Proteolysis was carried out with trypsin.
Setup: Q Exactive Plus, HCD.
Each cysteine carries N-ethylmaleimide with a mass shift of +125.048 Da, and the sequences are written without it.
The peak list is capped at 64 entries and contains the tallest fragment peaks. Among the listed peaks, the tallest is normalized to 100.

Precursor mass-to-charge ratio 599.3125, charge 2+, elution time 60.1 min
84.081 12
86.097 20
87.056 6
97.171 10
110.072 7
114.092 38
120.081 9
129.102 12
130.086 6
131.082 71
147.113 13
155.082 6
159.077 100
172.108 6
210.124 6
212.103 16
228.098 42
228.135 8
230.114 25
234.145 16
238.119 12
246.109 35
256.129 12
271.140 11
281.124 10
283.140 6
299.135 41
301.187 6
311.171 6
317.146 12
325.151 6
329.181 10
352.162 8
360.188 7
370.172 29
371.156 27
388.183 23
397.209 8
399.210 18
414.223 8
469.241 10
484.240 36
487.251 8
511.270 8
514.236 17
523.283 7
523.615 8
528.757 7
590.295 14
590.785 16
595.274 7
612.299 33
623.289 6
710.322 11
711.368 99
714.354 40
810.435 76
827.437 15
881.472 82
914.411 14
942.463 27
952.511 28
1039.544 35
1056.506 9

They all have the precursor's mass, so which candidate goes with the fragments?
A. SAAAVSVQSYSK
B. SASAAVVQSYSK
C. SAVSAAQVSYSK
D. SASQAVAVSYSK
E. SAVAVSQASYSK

B fits best. Number of matched b and y ions: 10 for A, 15 for B, 8 for C, 8 for D and 7 for E.

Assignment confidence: very likely, 90%
Annotation: y1 = 147.113 | y2 = 234.145 | y3 = 397.209 | y4 = 484.240 | y5 = 612.299 | y6 = 711.368 | y7 = 810.435 | y8 = 881.472 | y9 = 952.511 | y10 = 1039.544 | b2 = 159.077 | b3 = 246.109 | b4 = 317.146 | b5 = 388.183 | b6 = 487.251 | y1-H2O = 129.102 | y1-NH3 = 130.086 | y5-NH3 = 595.274 | y10-H2O++ = 511.270 | b3-H2O = 228.098 | b4-H2O = 299.135 | b5-H2O = 370.172 | b6-H2O = 469.241 | a2 = 131.082 | a5 = 360.188 | int(ASA-H2O) = 212.103 | int(VQ) = 228.135 | int(ASA) = 230.114 | int(SAAV) = 329.181 | immonium K-NH3 = 84.081